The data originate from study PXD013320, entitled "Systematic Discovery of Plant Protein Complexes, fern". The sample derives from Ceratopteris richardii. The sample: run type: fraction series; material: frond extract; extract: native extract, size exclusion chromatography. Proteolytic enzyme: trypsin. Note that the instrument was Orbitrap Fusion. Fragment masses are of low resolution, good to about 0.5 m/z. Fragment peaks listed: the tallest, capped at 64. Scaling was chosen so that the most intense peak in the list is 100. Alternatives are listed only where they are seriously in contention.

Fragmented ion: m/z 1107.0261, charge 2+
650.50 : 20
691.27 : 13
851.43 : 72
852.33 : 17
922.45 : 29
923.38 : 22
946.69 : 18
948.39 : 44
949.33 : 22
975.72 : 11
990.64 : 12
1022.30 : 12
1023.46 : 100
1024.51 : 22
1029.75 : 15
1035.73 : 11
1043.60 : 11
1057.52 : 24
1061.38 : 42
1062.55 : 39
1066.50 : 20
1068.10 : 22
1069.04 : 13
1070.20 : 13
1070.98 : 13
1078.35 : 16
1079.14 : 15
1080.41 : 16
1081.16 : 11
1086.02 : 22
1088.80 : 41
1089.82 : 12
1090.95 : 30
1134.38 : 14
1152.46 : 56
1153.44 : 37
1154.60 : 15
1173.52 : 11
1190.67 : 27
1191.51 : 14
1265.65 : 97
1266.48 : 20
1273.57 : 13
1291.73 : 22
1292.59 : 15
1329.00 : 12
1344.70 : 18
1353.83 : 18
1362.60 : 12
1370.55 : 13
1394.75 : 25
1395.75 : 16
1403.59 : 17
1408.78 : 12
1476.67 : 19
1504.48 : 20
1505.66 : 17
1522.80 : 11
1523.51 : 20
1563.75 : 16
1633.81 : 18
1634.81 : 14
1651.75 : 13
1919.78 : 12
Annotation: y6 (650.50) | y8 (851.43) | y9 (922.45) | y10 (1023.46) | y11 (1152.46) | y12 (1265.65) | y13 (1394.75) | y14 (1522.80) | y15 (1651.75) | y18^2 (1022.30) | y19^2 (1057.52) | b6 (691.27) | b8 (948.39) | b9 (1061.38) | b10 (1190.67) | b11 (1291.73) | b12 (1362.60) | b13 (1476.67) | b14 (1563.75) | b9-H2O (1043.60) | b10-NH3 (1173.52) | b11-H2O (1273.57) | b12-H2O (1344.70) | b18-H2O (1919.78) | b15-NH3 or y15-H2O (1633.81) | y8 iso1 (852.33) | y9 iso1 (923.38) | b8 iso1 (949.33) | y10 iso1 (1024.51) | y11 iso1 (1153.44) | b10 iso1 (1191.51) | y12 iso1 (1266.48) | b11 iso1 (1292.59) | y13 iso1 (1395.75)
Rank 1: VALDYEQELETANSSSSLEK [99%]
Molecular formula: C93H149N23O39; Calculated mass: 2212.0383 Da; Explained intensity: 64%; Measured neutral mass: 2212.038 Da